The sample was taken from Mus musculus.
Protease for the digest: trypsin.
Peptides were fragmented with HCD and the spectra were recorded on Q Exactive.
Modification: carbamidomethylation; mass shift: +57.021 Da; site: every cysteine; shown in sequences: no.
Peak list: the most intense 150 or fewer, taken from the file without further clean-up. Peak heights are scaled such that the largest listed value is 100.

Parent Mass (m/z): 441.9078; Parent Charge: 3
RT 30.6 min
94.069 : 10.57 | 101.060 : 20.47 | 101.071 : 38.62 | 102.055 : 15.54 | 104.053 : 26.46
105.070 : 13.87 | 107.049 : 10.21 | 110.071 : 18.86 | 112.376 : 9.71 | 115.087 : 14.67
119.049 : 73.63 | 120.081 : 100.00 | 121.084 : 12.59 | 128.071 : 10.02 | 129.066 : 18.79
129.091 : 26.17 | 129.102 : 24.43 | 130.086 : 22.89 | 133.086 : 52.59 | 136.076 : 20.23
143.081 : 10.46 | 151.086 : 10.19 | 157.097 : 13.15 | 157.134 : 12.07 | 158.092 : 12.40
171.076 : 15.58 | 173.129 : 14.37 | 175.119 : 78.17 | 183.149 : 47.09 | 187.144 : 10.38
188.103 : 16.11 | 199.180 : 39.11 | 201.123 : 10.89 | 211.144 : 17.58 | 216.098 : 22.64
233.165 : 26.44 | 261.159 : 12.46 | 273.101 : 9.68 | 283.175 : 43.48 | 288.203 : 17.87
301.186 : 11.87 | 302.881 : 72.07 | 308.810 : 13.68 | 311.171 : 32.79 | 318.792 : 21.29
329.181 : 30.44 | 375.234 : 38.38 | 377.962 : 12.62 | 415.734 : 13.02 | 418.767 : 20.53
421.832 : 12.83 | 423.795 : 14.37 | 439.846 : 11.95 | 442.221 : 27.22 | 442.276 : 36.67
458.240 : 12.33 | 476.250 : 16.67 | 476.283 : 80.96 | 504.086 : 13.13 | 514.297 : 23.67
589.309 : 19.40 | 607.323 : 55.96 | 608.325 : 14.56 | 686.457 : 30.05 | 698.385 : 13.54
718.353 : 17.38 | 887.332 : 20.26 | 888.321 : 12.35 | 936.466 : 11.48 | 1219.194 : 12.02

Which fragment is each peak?
175.119: y1 +R | 288.203: y2 +L | 375.234: y3 +S | 476.283: y4 +T | 607.323: y5 +M | 216.098: b2 +NT | 329.181: b3 +L | 476.250: b4 +F | 158.092: y1-17 | 589.309: y5-18 | 718.353: y6-17 | 415.734: y7-18^2 | 311.171: b3-18 | 458.240: b4-18 | 188.103: a2 | 301.186: a3 | 101.071: Imm-Q | 104.053: Imm-M | 120.081: Imm-F | 121.084: Imm-F isotope | 608.325: y5 isotope

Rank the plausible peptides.
NTLFLQMTSLR [very likely, 95%]

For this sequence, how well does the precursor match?
With a calculated m/z of 441.9078, the error comes to -0.1 ppm.

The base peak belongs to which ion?
Ion Imm-F is the peak at m/z 120.081: the immonium ion of phenylalanine.

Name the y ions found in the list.
y1, y2, y3, y4 and y5.